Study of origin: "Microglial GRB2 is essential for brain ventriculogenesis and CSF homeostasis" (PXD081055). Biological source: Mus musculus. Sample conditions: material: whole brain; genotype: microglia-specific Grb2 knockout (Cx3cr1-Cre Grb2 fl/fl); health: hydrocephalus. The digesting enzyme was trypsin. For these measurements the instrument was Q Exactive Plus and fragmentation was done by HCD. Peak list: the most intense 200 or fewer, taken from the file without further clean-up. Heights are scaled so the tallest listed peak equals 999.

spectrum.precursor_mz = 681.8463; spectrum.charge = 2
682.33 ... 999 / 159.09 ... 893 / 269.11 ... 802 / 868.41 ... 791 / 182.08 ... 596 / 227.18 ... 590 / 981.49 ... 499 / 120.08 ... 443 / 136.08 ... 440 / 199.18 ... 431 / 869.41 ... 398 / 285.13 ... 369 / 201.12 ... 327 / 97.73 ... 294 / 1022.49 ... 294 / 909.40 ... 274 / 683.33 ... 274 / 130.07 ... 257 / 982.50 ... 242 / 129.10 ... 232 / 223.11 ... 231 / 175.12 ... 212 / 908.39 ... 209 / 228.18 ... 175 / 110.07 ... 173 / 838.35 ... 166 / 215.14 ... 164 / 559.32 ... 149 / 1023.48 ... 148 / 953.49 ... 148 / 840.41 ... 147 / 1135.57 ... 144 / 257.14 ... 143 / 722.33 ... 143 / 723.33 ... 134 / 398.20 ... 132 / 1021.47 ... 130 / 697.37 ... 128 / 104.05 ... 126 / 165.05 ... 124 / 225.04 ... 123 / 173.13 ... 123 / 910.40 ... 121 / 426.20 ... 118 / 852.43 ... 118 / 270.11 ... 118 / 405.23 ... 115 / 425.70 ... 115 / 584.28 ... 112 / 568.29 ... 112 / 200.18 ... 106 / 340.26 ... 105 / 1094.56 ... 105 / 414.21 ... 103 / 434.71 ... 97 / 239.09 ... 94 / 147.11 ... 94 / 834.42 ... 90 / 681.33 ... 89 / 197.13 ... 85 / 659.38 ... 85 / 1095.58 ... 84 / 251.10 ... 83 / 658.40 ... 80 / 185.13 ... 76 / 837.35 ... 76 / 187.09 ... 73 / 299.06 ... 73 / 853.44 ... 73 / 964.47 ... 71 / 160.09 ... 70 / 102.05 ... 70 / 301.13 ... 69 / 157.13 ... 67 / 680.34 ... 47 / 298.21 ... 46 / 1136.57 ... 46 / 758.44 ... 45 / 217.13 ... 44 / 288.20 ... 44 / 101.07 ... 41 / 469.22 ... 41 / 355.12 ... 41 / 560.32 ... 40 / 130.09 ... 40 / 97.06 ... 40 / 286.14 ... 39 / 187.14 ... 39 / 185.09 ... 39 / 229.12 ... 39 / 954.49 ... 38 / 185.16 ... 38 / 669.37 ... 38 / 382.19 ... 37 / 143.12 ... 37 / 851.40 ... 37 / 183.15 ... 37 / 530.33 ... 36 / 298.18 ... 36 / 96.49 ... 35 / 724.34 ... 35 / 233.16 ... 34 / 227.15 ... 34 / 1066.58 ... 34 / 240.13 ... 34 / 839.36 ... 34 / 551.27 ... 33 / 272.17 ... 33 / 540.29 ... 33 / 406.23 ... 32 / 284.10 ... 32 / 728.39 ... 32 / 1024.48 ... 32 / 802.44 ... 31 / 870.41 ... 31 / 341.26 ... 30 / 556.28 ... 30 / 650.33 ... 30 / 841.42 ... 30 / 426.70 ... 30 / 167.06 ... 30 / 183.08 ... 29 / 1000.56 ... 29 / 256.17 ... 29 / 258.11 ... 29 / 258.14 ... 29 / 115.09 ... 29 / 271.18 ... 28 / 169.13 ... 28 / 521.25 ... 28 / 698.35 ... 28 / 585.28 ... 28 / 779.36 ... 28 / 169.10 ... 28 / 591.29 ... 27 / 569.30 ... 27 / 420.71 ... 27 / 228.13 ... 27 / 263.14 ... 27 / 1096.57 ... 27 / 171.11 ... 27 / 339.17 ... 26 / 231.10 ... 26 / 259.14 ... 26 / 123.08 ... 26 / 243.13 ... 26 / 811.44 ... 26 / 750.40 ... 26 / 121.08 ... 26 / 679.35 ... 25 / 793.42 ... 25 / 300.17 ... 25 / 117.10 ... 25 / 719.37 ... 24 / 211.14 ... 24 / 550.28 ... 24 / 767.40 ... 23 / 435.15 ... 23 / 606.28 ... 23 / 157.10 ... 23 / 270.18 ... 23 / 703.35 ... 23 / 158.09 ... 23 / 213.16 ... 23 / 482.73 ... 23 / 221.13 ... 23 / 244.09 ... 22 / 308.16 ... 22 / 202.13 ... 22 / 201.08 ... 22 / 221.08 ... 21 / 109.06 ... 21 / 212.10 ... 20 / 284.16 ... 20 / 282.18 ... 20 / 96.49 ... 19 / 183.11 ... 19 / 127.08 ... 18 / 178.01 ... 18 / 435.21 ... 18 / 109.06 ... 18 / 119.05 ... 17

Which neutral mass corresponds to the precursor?
Applying (m/z − 1.00728) × 2 yields 1361.678 Da.

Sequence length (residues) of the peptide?
11 residues long.

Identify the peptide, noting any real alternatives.
HFPSVNWLISY - 90% or HFSPVNWLISY - 10%

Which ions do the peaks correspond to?
ion	m/z
imm. W	159.09
y2	269.11
b7	868.41
y1	182.08
internal LI	227.18
b8	981.49
imm. F	120.08
imm. Y	136.08
internal LI-28	199.18
b7+i	869.41
b2	285.13
internal IS	201.12
b8+i	982.50
internal LI+i	228.18
imm. H	110.07
a8	953.49
a7	840.41
a2	257.14
internal PSVN	398.20
internal PSVNWL	697.37
internal IS-28	173.13
b7-17^2	426.20
y2+i	270.11
b7-18^2	425.70
internal PSVNW	584.28
b5	568.29
internal LI-28+i	200.18
internal NWL	414.21
b7^2	434.71
y2-18	251.10
b8-17	964.47
imm. W+i	160.09
internal NW	301.13
b4	469.22
b2+i	286.14
internal PS	185.09
a8+i	954.49
y3	382.19
internal WL-28	272.17
a5	540.29
b7+2i	870.41
a7+i	841.42
b7-17^2+i	426.70
y1+i	183.08
a2+i	258.14
imm. F+i	121.08
internal WL	300.17
b5-18	550.28
internal PS-28	157.10
b8-17^2	482.73
internal IS+i	202.13
internal PSV	284.16
internal IS-18	183.11

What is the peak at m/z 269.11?
The peak at m/z 269.11 is y2: the last 2 residues (SY), charge 1+.

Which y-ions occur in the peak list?
y1, y2 and y3.